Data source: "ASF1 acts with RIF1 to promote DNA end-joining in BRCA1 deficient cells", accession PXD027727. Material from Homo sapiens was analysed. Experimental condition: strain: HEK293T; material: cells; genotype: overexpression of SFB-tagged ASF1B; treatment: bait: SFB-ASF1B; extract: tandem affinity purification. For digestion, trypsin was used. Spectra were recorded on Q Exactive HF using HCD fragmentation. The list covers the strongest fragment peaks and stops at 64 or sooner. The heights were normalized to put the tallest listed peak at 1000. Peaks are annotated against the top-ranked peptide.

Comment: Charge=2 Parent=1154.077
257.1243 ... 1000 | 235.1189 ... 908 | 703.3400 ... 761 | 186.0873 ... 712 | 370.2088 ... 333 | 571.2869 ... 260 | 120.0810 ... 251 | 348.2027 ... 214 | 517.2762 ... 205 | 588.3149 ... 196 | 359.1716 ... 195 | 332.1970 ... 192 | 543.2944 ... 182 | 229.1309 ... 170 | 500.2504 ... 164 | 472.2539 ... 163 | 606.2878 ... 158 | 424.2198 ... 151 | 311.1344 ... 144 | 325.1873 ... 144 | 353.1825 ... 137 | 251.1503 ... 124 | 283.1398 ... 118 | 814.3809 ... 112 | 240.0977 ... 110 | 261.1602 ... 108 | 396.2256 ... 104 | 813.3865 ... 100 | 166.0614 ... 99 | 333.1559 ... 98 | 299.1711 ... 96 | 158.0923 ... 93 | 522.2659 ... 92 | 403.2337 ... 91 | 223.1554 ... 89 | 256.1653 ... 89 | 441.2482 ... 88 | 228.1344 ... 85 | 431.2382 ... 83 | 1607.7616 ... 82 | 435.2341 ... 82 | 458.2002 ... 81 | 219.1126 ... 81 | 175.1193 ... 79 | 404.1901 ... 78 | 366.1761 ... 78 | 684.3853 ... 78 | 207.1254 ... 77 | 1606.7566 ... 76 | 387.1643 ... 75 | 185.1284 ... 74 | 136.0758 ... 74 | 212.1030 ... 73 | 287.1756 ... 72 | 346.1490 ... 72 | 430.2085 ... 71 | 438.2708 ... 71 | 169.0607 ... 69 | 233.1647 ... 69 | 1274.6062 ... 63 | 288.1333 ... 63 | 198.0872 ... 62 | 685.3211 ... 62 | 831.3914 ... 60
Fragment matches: 606.2878 = y5 | 703.3400 = y6 | 831.3914 = y7 | 1274.6062 = y11 | 1606.7566 = y14 | 186.0873 = b2 | 257.1243 = b3 | 370.2088 = b4 | 517.2762 = b5 | 588.3149 = b6 | 813.3865 = y7-H2O | 169.0607 = b2-NH3 | 240.0977 = b3-NH3 | 353.1825 = b4-NH3 | 500.2504 = b5-NH3 | 571.2869 = b6-NH3 | 158.0923 = a2 | 229.1309 = a3 | 185.1284 = internal AL | 207.1254 = internal PH-CO | 219.1126 = internal FA | 223.1554 = internal HI-CO | 228.1344 = internal NL | 233.1647 = internal LF-CO | 235.1189 = internal PH | 251.1503 = internal HI | 256.1653 = internal AAL | 261.1602 = internal LF | 299.1711 = internal LGQ | 332.1970 = internal ALF | 333.1559 = internal GQF | 348.2027 = internal PHI | 403.2337 = internal AALF | 435.2341 = internal PHIS | 522.2659 = internal PHISS | 120.0810 = immonium F | 136.0758 = immonium Y | 1607.7616 = y14 isotope
Candidate sequences:
  NAALFALGQFSENLQPHISSY | 99%
Molecular formula: C105H155N27O32; Matched intensity: 75%; Cleavages seen: 10 of 20; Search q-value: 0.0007; Protein match: Importin-4 (IPO4, Q8TEX9); Position in protein: 412-432; Neutral mass: 2306.139 Da; Termini: one end was not made by the enzyme